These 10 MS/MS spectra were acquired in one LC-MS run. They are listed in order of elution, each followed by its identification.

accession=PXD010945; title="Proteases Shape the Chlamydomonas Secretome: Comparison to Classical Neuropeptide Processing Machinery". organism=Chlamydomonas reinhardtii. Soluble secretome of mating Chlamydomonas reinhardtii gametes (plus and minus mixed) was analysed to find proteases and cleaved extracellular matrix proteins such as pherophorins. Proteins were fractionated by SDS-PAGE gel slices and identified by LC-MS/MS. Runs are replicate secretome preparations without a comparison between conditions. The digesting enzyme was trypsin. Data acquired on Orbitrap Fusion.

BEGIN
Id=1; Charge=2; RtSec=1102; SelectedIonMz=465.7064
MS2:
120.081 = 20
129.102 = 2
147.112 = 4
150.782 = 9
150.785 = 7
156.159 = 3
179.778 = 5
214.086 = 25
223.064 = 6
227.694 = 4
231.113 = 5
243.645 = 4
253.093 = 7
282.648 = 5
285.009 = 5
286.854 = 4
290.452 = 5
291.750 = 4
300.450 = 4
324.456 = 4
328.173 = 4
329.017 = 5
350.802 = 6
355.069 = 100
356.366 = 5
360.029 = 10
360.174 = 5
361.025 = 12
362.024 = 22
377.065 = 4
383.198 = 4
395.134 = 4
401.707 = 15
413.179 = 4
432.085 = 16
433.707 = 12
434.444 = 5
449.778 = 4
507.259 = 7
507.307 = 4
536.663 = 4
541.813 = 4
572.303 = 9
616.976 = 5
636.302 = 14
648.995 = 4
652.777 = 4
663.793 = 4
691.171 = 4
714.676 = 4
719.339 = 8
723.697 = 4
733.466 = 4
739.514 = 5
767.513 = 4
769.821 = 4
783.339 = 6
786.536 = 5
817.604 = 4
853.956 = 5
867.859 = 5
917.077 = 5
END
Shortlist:
1) FM[Oxidation]EAM[Oxidation]AAK (confidence 0.90)
Modifications: oxidation on M2 and oxidation on M5
Error: -0.5 ppm
Organism: Chlamydomonas reinhardtii
Measured neutral mass: 929.398 Da
Matched peaks: 120.081: Imm-F | 129.102: y1-H2O | 147.112: y1 | 231.113: b2-CH4SO | 433.707: p-CH4SO²⁺ | 507.259: y5 | 572.303: y6-CH4SO | 636.302: y6 | 719.339: y7-CH4SO | 783.339: y7

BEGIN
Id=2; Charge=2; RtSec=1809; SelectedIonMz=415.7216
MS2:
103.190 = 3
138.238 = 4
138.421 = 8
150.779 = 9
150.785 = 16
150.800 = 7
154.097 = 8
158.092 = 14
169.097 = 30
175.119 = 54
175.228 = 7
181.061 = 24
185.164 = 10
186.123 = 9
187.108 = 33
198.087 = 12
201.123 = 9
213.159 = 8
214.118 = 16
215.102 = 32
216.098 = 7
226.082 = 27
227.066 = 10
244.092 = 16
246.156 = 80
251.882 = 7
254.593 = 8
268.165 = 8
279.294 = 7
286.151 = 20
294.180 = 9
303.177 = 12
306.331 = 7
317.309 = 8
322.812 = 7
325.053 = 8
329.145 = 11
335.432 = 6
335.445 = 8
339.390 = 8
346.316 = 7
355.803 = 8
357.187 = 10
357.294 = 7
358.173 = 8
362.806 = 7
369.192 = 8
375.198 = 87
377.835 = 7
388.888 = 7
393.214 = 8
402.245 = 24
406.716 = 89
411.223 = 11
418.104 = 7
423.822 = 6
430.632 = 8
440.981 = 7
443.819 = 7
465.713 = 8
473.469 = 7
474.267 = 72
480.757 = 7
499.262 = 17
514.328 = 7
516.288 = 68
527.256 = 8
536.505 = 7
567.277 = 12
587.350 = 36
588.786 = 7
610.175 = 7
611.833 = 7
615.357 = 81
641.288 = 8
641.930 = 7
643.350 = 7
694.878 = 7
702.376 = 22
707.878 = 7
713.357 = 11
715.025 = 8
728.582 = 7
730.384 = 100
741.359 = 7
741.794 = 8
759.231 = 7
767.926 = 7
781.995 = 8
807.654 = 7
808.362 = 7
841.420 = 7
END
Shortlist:
1) QDLVEAR (confidence 0.99)
Modifications: none
Error: -0.9 ppm
Organism: Chlamydomonas reinhardtii
Measured neutral mass: 829.429 Da
Matched peaks: 158.092: y1-NH3 | 175.119: y1 | 216.098: a2 | 226.082: b2-H2O | 227.066: b2-NH3 | 244.092: b2 | 246.156: y2 | 294.180: y5²⁺ | 357.187: y3-H2O | 358.173: y3-NH3 | 375.198: y3 | 406.716: p-H2O²⁺ | 474.267: y4 | 567.277: b5-H2O | 587.350: y5 | 702.376: y6

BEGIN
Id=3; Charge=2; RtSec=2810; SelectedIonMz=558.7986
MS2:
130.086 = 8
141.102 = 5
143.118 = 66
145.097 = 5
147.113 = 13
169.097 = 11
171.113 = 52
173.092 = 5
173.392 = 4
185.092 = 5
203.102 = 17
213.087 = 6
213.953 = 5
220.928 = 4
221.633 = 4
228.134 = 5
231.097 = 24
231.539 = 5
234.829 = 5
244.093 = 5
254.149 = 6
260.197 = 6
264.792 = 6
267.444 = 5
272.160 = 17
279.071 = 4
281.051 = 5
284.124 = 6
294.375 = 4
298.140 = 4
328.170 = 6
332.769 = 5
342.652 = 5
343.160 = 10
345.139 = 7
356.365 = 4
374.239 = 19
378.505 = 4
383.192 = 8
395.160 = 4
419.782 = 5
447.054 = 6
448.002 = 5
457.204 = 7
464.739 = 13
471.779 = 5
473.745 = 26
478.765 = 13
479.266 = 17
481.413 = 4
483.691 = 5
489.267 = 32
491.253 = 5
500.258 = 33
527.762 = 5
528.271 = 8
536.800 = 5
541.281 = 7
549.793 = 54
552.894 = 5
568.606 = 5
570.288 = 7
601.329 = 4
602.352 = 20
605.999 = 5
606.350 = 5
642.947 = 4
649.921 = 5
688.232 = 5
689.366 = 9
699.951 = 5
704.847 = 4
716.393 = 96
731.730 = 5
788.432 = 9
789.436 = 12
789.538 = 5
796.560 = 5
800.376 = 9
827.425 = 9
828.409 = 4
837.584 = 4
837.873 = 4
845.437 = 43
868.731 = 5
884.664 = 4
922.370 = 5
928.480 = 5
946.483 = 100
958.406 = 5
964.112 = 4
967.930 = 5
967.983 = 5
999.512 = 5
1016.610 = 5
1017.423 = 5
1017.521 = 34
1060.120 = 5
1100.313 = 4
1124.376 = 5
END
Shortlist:
1) VATENLDNIK (confidence 0.99)
Modifications: none
Error: +0.4 ppm
Organism: Chlamydomonas reinhardtii
Measured neutral mass: 1115.583 Da
Matched peaks: 130.086: y1-NH3 | 143.118: a2 | 145.097: internal-AT-CO | 147.113: y1 | 171.113: b2 | 173.092: internal-AT | 203.102: internal-TE-CO | 213.087: internal-TE-H2O | 228.134: internal-NL | 231.097: internal-TE | 244.093: internal-EN | 254.149: b3-H2O | 260.197: y2 | 272.160: b3 | 343.160: internal-NLD | 345.139: internal-TEN | 374.239: y3 | 383.192: b4-H2O | 457.204: internal-NLDN | 464.739: y8-H2O²⁺ | 473.745: y8²⁺ | 489.267: y4 | 500.258: y9-H2O²⁺ | 549.793: p-H2O²⁺ | 602.352: y5 | 716.393: y6 | 827.425: y7-H2O | 828.409: y7-NH3 | 845.437: y7 | 928.480: y8-H2O | 946.483: y8 | 999.512: y9-H2O | 1017.521: y9

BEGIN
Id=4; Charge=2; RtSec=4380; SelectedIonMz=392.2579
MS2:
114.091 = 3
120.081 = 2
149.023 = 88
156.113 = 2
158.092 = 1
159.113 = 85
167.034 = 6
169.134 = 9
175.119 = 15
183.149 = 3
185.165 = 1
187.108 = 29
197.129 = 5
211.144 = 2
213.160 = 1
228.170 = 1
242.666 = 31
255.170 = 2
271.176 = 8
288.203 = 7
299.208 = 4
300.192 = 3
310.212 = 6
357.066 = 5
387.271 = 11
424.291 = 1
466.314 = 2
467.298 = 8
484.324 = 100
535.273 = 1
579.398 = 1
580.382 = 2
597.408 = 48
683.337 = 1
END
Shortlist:
1) SVLPVLR (confidence 0.99)
Modifications: none
Error: -0.2 ppm
Organism: Chlamydomonas reinhardtii
Measured neutral mass: 782.501 Da
Matched peaks: 158.092: y1-NH3 | 159.113: a2 | 169.134: internal-PV-CO | 175.119: y1 | 183.149: internal-LP-CO | 185.165: internal-VL-CO | 187.108: b2 | 197.129: internal-PV | 211.144: internal-LP | 213.160: internal-VL | 242.666: y4²⁺ | 271.176: y2-NH3 | 288.203: y2 | 299.208: y5²⁺ | 300.192: b3 | 310.212: internal-VLP | 387.271: y3 | 466.314: y4-H2O | 467.298: y4-NH3 | 484.324: y4 | 580.382: y5-NH3 | 597.408: y5

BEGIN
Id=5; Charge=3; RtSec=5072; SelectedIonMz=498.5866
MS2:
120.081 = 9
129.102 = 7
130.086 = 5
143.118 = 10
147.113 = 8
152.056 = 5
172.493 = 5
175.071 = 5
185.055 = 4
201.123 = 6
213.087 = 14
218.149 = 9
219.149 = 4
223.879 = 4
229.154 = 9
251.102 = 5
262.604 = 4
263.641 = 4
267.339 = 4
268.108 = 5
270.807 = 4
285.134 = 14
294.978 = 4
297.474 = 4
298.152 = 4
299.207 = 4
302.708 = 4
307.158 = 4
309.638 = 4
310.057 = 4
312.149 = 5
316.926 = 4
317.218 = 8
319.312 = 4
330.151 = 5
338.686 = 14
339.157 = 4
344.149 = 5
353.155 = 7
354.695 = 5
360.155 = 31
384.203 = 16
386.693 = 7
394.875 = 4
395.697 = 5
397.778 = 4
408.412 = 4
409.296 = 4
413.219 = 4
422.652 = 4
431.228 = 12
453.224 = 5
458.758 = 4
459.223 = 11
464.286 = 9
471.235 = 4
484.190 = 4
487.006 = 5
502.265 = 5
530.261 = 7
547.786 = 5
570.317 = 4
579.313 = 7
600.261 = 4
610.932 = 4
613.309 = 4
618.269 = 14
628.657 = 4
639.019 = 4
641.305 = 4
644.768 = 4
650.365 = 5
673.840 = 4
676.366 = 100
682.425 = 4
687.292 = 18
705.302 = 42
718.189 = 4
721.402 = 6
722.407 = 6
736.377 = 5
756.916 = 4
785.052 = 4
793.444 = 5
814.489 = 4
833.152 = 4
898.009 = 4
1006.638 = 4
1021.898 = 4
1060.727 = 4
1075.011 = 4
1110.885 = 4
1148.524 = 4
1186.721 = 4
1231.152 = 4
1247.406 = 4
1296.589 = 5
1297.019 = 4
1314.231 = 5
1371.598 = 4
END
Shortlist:
1) FHVSM[Oxidation]SLPDFVAK (confidence 0.99)
Modifications: oxidation on M5
Error: -0.3 ppm
Organism: Chlamydomonas reinhardtii
Measured neutral mass: 1492.738 Da
Matched peaks: 120.081: Imm-F | 129.102: y1-H2O | 130.086: y1-NH3 | 147.113: y1 | 201.123: y2-NH3 | 213.087: internal-PD | 218.149: y2 | 285.134: b2 | 299.207: y3-H2O | 309.638: b5²⁺ | 317.218: y3 | 338.686: y6²⁺ | 344.149: b6-H2O²⁺ | 353.155: b6²⁺ | 360.155: internal-PDF | 384.203: b3 | 453.224: b4-H2O | 459.223: internal-PDFV | 464.286: y4 | 471.235: b4 | 530.261: internal-PDFVA | 579.313: y5 | 600.261: b5-H2O | 618.269: b5 | 641.305: b6-CH4SO | 673.840: y12²⁺ | 676.366: y6 | 687.292: b6-H2O | 705.302: b6

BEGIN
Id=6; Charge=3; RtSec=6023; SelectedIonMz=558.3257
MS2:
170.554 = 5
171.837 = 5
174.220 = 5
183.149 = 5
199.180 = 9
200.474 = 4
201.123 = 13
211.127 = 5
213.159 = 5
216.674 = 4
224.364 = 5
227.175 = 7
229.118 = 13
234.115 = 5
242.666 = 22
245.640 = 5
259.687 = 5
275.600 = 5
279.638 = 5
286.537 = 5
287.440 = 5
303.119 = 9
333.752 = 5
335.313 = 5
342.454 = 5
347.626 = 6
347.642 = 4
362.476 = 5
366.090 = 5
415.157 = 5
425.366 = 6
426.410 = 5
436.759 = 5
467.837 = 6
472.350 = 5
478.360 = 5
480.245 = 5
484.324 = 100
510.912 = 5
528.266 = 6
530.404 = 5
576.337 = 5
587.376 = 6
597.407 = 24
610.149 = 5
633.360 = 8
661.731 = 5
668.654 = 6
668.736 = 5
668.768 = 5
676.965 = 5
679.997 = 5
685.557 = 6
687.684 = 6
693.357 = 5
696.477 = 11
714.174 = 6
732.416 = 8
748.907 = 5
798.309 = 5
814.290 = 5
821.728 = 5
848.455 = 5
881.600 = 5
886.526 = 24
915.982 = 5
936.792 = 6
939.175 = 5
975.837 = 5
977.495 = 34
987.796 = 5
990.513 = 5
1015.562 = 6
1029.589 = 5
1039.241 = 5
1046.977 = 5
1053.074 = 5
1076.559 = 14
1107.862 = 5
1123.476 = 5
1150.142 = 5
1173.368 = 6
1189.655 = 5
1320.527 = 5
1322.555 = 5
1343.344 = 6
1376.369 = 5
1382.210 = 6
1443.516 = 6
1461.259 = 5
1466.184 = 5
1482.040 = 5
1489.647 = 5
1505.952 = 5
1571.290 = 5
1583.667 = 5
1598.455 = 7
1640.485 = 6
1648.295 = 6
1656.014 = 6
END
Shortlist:
1) LPPPVEESQVLPVLR (confidence 0.90)
Modifications: none
Error: -0.4 ppm
Organism: Chlamydomonas reinhardtii
Measured neutral mass: 1671.955 Da
Matched peaks: 183.149: a2 | 242.666: y4²⁺ | 484.324: y4 | 597.407: y5 | 633.360: b6 | 696.477: y6 | 977.495: b9 | 1076.559: b10 | 1189.655: b11
Further peaks fit a co-eluting peptide: VEDALDLLVK (2+, m/z 557.82): 229.118: b2 | 472.350: y4 | 528.266: b5 | 587.376: y5 | 886.526: y8 | 1015.562: y9

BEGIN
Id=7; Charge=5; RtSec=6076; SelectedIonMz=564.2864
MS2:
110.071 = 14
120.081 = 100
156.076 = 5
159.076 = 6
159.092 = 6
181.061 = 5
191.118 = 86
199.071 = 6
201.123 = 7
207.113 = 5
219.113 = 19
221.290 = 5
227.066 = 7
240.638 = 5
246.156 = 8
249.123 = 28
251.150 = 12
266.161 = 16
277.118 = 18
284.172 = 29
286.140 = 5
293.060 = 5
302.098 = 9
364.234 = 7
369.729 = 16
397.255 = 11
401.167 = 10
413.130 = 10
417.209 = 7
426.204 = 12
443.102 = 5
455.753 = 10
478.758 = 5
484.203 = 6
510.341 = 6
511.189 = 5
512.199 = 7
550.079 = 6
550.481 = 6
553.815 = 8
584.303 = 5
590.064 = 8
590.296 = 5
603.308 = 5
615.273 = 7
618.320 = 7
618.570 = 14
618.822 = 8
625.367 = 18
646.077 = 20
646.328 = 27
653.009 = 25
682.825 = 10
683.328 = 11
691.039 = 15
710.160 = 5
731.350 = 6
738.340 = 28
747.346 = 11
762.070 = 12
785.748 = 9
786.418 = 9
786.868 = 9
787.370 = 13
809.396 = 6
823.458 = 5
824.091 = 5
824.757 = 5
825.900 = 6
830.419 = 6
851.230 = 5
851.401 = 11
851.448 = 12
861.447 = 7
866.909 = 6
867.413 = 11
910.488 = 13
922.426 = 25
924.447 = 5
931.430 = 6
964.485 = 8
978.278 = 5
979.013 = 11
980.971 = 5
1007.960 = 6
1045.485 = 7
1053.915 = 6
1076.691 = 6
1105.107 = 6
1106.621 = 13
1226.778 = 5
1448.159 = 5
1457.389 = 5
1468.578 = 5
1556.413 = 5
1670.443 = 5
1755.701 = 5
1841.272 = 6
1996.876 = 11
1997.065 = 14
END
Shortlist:
1) AFEDADVIHVEDRVDPVGDLDIIHK (confidence 0.99)
Modifications: none
Error: -0.9 ppm
Organism: Chlamydomonas reinhardtii
Measured neutral mass: 2816.396 Da
Matched peaks: 110.071: Imm-H | 120.081: Imm-F | 191.118: a2 | 219.113: b2 | 266.161: y2-H2O | 284.172: y2 | 286.140: internal-ADV | 302.098: internal-DAD | 364.234: internal-IIH | 369.729: y6²⁺ | 397.255: y3 | 401.167: internal-DADV | 455.753: y8²⁺ | 510.341: y4 | 550.079: y24⁵⁺ | 553.815: y10²⁺ | 625.367: y5 | 653.009: y17³⁺ | 762.070: y20³⁺ | 785.748: y21³⁺ | 824.091: y22³⁺ | 979.013: y17²⁺ | 1106.621: y10

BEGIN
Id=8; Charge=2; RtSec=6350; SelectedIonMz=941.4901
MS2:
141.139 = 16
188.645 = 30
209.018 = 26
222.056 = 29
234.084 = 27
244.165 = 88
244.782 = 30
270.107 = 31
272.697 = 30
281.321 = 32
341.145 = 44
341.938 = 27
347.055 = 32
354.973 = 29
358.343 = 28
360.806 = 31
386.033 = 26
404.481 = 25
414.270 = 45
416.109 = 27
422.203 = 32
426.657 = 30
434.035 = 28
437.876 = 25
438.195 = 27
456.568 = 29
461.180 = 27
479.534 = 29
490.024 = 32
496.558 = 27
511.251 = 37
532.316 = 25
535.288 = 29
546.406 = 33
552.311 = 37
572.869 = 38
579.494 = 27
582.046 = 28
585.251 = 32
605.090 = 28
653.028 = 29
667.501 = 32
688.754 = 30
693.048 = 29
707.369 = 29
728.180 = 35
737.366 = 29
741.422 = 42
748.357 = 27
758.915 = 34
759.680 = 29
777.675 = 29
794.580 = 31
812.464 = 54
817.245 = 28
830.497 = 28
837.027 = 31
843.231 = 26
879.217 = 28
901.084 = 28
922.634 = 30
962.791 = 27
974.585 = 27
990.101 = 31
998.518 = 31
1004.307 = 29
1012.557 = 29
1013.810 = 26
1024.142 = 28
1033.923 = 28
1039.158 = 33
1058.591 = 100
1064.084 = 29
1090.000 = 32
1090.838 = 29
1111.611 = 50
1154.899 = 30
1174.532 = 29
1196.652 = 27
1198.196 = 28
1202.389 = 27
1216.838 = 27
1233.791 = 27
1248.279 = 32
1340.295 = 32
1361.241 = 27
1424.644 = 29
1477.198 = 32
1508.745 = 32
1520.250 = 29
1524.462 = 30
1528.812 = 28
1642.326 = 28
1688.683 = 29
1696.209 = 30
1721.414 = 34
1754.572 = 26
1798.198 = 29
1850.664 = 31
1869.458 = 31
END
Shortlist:
1) DPGAAVM[Oxidation]LADLAQQAGLPK (confidence 0.90)
Modifications: oxidation on M7
Error: -0.5 ppm
Organism: Chlamydomonas reinhardtii
Measured neutral mass: 1880.966 Da
Matched peaks: 244.165: y2 | 270.107: b3 | 341.145: b4 | 414.270: y4 | 511.251: b6 | 707.369: b8-CH4SO | 741.422: y7 | 812.464: y8 | 1111.611: y11

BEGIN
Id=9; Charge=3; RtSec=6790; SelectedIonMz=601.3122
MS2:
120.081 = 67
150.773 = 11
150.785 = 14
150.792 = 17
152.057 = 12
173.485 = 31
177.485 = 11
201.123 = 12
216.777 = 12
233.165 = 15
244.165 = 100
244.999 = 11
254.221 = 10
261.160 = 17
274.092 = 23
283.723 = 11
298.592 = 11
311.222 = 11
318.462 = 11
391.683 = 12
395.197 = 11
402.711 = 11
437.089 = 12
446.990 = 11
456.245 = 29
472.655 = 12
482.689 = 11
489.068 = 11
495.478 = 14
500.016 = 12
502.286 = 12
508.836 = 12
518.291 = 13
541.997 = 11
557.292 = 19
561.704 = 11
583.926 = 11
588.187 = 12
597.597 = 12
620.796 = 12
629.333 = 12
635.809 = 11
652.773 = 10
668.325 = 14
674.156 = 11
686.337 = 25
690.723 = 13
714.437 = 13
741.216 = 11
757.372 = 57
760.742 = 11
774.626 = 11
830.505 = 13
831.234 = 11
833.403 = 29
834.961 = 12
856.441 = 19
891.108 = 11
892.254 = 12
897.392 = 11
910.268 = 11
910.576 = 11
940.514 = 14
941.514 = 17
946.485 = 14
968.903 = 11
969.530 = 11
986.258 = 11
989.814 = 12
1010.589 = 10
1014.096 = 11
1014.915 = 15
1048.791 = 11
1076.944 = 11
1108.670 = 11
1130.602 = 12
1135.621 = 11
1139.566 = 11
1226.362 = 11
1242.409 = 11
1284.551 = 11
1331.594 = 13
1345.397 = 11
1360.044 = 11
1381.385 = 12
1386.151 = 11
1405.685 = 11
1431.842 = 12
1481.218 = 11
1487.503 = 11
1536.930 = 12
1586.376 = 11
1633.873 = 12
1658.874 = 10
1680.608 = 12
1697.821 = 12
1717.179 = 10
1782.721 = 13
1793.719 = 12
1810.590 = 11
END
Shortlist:
1) IGDSLAEFLVEATPDPK (confidence 0.90)
Modifications: none
Error: +0.1 ppm
Measured neutral mass: 1800.915 Da
Matched peaks: 120.081: Imm-F | 244.165: y2 | 456.245: y4 | 557.292: b6 | 668.325: b7-H2O | 686.337: b7 | 757.372: y7 | 833.403: b8 | 856.441: y8 | 946.485: b9 | 969.530: y9

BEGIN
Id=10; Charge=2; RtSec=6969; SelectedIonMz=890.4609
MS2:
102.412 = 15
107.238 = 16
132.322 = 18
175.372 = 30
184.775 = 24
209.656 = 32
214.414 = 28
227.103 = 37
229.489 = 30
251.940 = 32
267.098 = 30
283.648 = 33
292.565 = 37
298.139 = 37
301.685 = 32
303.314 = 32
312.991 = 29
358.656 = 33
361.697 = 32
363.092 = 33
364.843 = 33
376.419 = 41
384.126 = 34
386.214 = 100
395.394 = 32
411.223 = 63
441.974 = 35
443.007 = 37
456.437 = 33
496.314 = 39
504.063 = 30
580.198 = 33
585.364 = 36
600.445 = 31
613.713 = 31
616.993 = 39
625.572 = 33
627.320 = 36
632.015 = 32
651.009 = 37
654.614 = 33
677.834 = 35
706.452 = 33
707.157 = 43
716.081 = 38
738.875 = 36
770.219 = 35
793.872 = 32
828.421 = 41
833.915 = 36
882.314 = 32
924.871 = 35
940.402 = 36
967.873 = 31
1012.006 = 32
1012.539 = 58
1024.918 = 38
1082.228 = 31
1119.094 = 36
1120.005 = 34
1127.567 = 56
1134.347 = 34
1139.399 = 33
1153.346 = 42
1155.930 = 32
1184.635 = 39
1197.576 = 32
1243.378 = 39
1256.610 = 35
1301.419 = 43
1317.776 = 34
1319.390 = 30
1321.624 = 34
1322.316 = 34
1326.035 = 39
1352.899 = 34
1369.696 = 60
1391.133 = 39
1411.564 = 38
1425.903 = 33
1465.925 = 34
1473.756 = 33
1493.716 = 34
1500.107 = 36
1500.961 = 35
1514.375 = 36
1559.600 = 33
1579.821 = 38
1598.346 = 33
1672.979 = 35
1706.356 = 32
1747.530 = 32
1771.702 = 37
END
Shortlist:
1) LPEALEDAIEELAPNR (confidence 0.90)
Modifications: none
Error: +1.2 ppm
Organism: Chlamydomonas reinhardtii
Measured neutral mass: 1778.907 Da
Matched peaks: 386.214: y3 | 411.223: b4 | 828.421: y7 | 833.915: y15²⁺ | 1012.539: y9 | 1127.567: y10 | 1256.610: y11 | 1369.696: y12 | 1473.756: b14-H2O